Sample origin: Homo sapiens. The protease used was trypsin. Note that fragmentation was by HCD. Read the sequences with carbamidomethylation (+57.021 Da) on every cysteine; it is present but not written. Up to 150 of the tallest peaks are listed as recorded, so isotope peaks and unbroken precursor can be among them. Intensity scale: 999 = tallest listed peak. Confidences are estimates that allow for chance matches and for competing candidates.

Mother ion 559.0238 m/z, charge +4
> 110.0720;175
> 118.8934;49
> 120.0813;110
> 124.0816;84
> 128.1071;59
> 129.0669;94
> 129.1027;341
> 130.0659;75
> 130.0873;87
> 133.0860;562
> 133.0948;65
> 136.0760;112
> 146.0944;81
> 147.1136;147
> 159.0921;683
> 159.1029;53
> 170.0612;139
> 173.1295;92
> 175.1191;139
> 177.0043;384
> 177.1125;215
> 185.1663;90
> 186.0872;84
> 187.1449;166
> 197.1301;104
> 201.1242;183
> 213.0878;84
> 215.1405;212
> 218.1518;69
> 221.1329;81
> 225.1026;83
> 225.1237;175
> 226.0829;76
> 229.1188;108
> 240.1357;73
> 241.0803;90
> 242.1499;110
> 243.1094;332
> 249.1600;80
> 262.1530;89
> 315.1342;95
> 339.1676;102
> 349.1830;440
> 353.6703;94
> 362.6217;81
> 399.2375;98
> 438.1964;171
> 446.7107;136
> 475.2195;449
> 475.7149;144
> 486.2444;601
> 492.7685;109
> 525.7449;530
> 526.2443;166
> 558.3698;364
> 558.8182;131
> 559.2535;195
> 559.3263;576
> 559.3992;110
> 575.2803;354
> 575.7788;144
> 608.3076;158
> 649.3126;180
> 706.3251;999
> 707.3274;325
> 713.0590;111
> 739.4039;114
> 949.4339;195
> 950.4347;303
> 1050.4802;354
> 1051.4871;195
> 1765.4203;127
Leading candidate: ELNQAGQETLVTGWGYHSSR
Match confidence: 99%
Modified residues: none; Monoisotopic mass: 2232.0560 Da; Explained intensity: 56%; Cleavages seen: 10 of 19; Taxon: Homo sapiens; Neutral mass: 2232.066 Da
Peak assignments: 110.0720 -> imm(H), 129.0669 -> AG internal, 136.0760 -> imm(Y), 159.0921 -> imm(W), 173.1295 -> VT-CO internal, 175.1191 -> y1, 186.0872 -> GQ internal, 201.1242 -> VT internal, 215.1405 -> a2, 225.1237 -> b2-H2O, 243.1094 -> NQ internal, 262.1530 -> y2, 315.1342 -> GQE internal, 339.1676 -> b3-H2O, 349.1830 -> y3, 353.6703 -> y6++, 438.1964 -> y7-NH3++, 446.7107 -> y7++, 475.2195 -> y8++, 486.2444 -> y4, 525.7449 -> y9++, 526.2443 -> y9++ 13C, 575.2803 -> y10++, 575.7788 -> y10++ 13C, 649.3126 -> y5, 706.3251 -> y6, 707.3274 -> y6 13C, 949.4339 -> y8, 1050.4802 -> y9, 1051.4871 -> y9 13C